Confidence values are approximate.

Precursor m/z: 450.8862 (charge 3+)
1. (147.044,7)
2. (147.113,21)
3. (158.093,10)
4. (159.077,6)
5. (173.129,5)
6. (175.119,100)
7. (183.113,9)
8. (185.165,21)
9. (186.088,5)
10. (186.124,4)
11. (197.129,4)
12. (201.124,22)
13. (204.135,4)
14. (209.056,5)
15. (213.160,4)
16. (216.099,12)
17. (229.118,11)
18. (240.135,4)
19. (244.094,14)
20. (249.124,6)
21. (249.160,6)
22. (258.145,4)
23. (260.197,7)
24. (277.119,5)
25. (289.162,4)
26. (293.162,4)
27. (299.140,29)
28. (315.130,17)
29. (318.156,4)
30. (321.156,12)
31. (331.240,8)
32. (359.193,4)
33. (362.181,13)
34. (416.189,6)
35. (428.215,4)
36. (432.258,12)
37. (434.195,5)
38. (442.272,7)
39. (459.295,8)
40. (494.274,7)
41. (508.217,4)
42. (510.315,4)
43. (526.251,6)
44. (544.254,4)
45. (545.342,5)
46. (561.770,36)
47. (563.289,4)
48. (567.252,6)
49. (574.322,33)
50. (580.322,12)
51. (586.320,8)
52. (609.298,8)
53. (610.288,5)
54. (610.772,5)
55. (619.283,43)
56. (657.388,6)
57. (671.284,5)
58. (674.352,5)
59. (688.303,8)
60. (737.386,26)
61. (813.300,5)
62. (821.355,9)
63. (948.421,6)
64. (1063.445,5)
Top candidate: LDANVDRYNDR, almost certain
Elemental formula: C55H87N19O21
Theoretical neutral mass: 1349.6324 Da
Precursor error: +3.2 ppm
Bond coverage: 6 of 10
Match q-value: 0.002
Precursor neutral mass: 1349.637 Da
Order not fixed by the main ion series: N4-D6, Y8-D10
Fragment matches: 158.093 y1-17; 175.119 y1; 201.124 a2; 229.118 b2; 362.181 y5^2; 526.251 y8^2; 561.770 y9^2; 567.252 y4; 610.288 b6-18; 610.772 y10-17^2; 619.283 y10^2; 821.355 y6-17

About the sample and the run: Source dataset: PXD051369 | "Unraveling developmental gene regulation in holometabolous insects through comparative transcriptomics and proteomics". The material is from Bombyx mori. Sample conditions: material: whole animal; time: pupa, day 3 post-pupation; stage: pupa. Digested with trypsin. Instrument: Orbitrap Exploris 480; fragmentation: HCD.